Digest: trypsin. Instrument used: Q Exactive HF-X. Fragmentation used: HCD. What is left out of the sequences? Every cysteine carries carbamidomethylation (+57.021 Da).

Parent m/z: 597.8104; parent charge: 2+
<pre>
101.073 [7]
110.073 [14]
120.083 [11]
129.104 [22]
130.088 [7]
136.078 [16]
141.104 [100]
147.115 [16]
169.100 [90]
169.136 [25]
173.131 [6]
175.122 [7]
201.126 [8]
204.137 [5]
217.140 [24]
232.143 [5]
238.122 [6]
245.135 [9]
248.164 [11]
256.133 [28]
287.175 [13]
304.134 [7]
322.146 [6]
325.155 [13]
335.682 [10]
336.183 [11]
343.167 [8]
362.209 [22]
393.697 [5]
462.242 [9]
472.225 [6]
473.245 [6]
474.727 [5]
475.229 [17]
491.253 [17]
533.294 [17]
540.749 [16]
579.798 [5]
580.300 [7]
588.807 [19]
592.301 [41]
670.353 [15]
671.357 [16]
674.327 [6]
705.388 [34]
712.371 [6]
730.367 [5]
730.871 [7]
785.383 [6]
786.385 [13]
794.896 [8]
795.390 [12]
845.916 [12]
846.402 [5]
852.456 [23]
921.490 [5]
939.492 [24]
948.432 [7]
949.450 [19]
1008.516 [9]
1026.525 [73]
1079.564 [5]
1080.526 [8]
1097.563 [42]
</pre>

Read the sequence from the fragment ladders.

In neutral form, the 2+ precursor at m/z 597.8104 has a mass of 1193.606 Da.

Take water plus a proton (19.018) as the start and read the y series from the C-terminus:
y1 147.115: +128.097 = K
y2 248.164: +101.049 = T
y3 362.209: +114.045 = N
y4 491.253: +129.044 = E
y5 592.301: +101.048 = T
y6 705.388: +113.087 = L/I
y7 852.456: +147.068 = F
y8 939.492: +87.036 = S
y9 1026.525: +87.033 = S
y10 1097.563: +71.038 = A
Between the last y ion and the whole peptide (MH+): 97.05 = P

The b ladder begins at 1.007 (a proton) and is read from the N-terminus:
b2 169.100: +168.093 = a gap that could be A + P
b3 256.133: +87.033 = S
b4 343.167: +87.034 = S

Peptide matched to the spectrum: PASSFLTENTK, computed mass 1193.593 Da. Caveat: nothing in these steps tells L from I.

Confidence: very strong, 99%
Fragment matches: 120.083 is Imm-F, 129.104 is y1-H2O, 130.088 is y1-NH3, 141.104 is a2, 147.115 is y1, 169.100 is b2, 238.122 is b3-H2O, 248.164 is y2, 256.133 is b3, 304.134 is SSF-H2O internal, 322.146 is SSF internal, 325.155 is b4-H2O, 343.167 is b4, 362.209 is y3, 472.225 is b5-H2O, 473.245 is y4-H2O, 491.253 is y4, 588.807 is precursor-H2O++, 592.301 is y5, 705.388 is y6, 852.456 is y7, 939.492 is y8, 1008.516 is y9-H2O, 1026.525 is y9, 1097.563 is y10